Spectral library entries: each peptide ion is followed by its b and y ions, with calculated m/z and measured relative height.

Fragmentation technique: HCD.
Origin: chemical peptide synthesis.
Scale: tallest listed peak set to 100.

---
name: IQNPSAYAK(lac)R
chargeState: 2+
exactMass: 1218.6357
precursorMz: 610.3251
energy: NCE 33
mz: [175.119, 242.150, 356.193, 375.235, 432.732, 446.272, 489.754, 609.336, 680.373, 767.405, 864.457, 978.500, 1106.559]
relInt: [17, 43, 11, 6, 13, 9, 1, 14, 12, 14, 100, 93, 3]
annotation: ["y1", "b2", "b3", "y2", "y7++", "y3", "y8++", "y4", "y5", "y6", "y7", "y8", "y9"]

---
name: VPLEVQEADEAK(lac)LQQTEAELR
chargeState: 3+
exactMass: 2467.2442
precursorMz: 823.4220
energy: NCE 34
mz: [175.119, 197.128, 288.203, 417.246, 439.255, 488.283, 538.324, 617.325, 666.382, 691.346, 718.373, 795.425, 846.432, 866.462, 974.490, 981.489, 1087.574, 1110.531, 1181.568, 1287.690, 1381.685, 1494.769]
relInt: [37, 6, 33, 12, 27, 25, 16, 22, 18, 3, 64, 18, 64, 18, 100, 25, 66, 30, 41, 16, 9, 3]
annotation: ["y1", "b2", "y2", "y3", "b4", "y4", "b5", "y5", "b6", "b12++", "y6", "b7", "y7", "b8", "y8", "b9", "y9", "b10", "b11", "y10", "b12", "b13"]

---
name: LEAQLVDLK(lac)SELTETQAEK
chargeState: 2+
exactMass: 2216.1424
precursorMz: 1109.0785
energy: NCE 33
mz: [147.113, 243.134, 314.171, 347.193, 442.230, 475.251, 555.314, 576.299, 705.341, 769.409, 806.389, 919.473, 1048.516, 1135.548, 1335.664, 1448.748, 1563.775, 1662.843]
relInt: [33, 88, 31, 21, 67, 21, 42, 47, 31, 27, 44, 24, 25, 100, 57, 39, 73, 50]
annotation: ["y1", "b2", "b3", "y3", "b4", "y4", "b5", "y5", "y6", "b7", "y7", "y8", "y9", "y10", "y11", "y12", "y13", "y14"]

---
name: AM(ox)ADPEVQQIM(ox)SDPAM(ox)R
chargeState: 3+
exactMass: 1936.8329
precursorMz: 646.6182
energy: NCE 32
mz: [175.119, 219.080, 245.626, 290.117, 393.191, 405.144, 420.173, 476.715, 490.244, 605.271, 631.239, 692.303, 730.308, 839.339, 858.366, 986.425, 1080.481, 1099.509, 1208.540, 1533.704]
relInt: [51, 37, 9, 17, 4, 18, 2, 4, 100, 23, 64, 36, 52, 43, 7, 10, 8, 4, 1, 1]
annotation: ["y1", "b2", "y4++", "b3", "y3", "b4", "y7++", "y8++", "y4", "y5", "b6", "y6", "b7", "y7", "b8", "b9", "y9", "b10", "y10", "y13"]